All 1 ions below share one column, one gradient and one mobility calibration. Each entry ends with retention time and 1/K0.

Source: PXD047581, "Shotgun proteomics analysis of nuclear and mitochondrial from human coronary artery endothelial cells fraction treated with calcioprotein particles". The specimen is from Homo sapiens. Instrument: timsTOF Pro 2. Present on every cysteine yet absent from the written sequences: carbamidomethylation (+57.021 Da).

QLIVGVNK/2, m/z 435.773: 16.2 min, 1/K0 0.773